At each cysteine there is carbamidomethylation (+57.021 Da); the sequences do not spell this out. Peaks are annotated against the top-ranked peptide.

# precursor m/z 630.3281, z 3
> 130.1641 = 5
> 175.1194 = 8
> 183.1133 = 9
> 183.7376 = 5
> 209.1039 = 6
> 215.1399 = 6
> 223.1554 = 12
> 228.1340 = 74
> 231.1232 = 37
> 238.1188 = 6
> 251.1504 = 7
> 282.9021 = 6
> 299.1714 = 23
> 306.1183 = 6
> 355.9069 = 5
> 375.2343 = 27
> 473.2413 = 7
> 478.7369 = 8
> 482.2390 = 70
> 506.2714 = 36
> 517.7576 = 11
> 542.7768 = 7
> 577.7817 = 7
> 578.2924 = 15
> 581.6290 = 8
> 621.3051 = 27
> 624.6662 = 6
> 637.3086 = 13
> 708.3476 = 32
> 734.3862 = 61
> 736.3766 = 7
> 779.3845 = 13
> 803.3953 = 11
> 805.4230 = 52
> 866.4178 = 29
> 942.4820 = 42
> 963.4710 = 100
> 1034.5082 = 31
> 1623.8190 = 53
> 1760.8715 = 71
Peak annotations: y1 +R at 175.1194, y3 +SL at 375.2343, y5 +MD at 621.3051, y6 +I at 734.3862, y7 +A at 805.4230, y8 +H at 942.4820, y10^2 +PD at 577.7817, y14 at 1623.8190, y15 +H at 1760.8715, b9^2 at 542.7768, b10^2 +A at 578.2924, y4-17 at 473.2413, y14-18^2 at 803.3953, int(HA) at 209.1039, int(HL-28) at 223.1554, int(IN) at 228.1340, int(HL) at 251.1504
First choice: KHLEINPDHAIMDSLR 98%
Modified residues: none
Calculated mass: 1887.9625 Da
Mass error: -0.0 ppm
Explained intensity: 51%
Bond coverage: 9 of 15
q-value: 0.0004
Observed mass: 1887.962 Da

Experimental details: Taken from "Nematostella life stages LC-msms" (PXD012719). Species of origin: Nematostella vectensis. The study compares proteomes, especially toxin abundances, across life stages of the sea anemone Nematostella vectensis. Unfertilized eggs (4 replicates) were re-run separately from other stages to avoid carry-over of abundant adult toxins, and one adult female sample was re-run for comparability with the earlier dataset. Proteins were proteolysed with trypsin. Instrument | Q Exactive. Fragment peaks have been charge-reduced to 1+ wherever their charge could be determined.